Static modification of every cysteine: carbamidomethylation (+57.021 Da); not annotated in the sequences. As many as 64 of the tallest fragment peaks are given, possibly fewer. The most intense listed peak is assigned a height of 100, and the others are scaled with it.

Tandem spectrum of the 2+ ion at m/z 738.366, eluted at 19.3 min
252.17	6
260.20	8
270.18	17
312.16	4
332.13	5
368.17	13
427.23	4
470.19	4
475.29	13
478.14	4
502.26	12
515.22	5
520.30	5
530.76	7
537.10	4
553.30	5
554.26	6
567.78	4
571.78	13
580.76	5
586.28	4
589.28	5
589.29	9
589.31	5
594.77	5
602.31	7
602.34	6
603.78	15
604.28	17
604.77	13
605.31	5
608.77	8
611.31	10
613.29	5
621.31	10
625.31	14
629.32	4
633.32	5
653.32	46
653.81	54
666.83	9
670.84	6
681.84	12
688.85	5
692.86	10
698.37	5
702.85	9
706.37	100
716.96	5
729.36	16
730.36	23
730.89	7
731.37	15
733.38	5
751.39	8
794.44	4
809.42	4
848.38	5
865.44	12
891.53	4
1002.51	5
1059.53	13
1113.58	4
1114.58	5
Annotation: {"y2 +LK": 260.20, "y4 +SQ": 475.29, "y6 +FE": 751.39, "y7 +N": 865.44, "y8 +H": 1002.51, "y9 +G": 1059.53, "y10^2+ +M[Oxidation]": 603.78, "y11^2+ +V": 653.32, "y12^2+ +V": 702.85, "b3 +AVV": 270.18, "b6 +M[Oxidation]GH": 611.31, "b11^2+": 608.77, "y6-H2O": 733.38, "y10-CH4SO^2+": 571.78, "y10-H2O^2+": 594.77, "y11-CH4SO^2+": 621.31, "b3-H2O": 252.17, "precursor-CH4SO^2+": 706.37, "precursor-H2O^2+": 729.36, "y10^2+ 13C": 604.28, "y11^2+ 13C": 653.81}
Candidate: AVVM[Oxidation]GHNFESQLK (very strong)
Mods: oxidation on M4
Chemical formula: C64H102N18O20S
Calculated mass: 1474.7238 Da
Intensity explained: 57%
Cleavages seen: 9 of 12
Observed mass: 1474.717 Da

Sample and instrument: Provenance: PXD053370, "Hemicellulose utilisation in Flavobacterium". In terms of species, the sample is from Flavobacterium sp. F52. Sample details: material: whole cells; medium: minimal A medium with glucose. Cleaved with trypsin. For these measurements the instrument was Orbitrap Fusion.